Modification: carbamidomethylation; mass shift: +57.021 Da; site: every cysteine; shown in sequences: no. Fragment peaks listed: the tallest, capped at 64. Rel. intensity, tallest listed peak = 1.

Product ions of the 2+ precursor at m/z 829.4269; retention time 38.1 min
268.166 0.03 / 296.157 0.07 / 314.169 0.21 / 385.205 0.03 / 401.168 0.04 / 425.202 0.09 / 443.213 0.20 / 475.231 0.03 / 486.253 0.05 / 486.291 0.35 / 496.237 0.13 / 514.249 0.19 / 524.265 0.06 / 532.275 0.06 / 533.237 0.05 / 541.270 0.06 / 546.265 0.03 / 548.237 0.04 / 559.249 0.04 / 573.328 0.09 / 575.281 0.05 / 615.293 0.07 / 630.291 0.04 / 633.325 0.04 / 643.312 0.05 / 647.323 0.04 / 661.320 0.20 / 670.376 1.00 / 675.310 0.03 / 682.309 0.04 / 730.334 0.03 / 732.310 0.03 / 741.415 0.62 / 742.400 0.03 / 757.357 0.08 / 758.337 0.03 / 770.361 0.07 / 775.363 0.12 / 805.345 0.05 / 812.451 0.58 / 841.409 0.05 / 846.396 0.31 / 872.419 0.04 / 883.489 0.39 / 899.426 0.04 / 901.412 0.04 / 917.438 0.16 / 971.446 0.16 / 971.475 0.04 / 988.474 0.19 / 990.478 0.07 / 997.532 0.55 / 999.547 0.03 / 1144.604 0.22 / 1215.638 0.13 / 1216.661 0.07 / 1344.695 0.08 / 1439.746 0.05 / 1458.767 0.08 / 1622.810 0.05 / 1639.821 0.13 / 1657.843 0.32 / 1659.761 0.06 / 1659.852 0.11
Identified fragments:
* 296.157 = b3-H2O
* 314.169 = b3
* 425.202 = b4-H2O
* 443.213 = b4
* 486.253 = a5
* 486.291 = y4
* 496.237 = b5-H2O
* 514.249 = b5
* 573.328 = y5
* 633.325 = a6
* 643.312 = b6-H2O
* 661.320 = b6
* 670.376 = y6
* 741.415 = y7
* 757.357 = b7-H2O
* 758.337 = b7-NH3
* 775.363 = b7
* 812.451 = y8
* 846.396 = b8
* 883.489 = y9
* 899.426 = b9-H2O
* 917.438 = b9
* 971.446 = b10-NH3
* 988.474 = b10
* 997.532 = y10
* 1144.604 = y11
* 1215.638 = y12
* 1439.746 = y14-H2O
* 1657.843 = p
Candidates:
1. EALEAFNAAAPSPLEK	0.99
Modified residues: none
Molecular formula: C74H116N18O25
Calculated mass: 1656.8359 Da
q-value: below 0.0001
Protein: 3-deoxy-manno-octulosonate cytidylyltransferase (CCNA_03029, A0A0H3CB80)
Protein positions: 185-200
Observed mass: 1656.839 Da
Order not shown by the fragments: E1-L3, P13-K16

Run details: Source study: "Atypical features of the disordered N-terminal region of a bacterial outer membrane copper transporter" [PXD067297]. The analysed material came from Caulobacter vibrioides NA1000. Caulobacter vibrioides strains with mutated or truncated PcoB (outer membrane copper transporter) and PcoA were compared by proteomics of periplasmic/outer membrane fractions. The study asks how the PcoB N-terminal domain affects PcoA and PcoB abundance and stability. The sample: strain: NA1000; medium: PYE. For digestion, trypsin was used. Spectrometer: timsTOF Pro.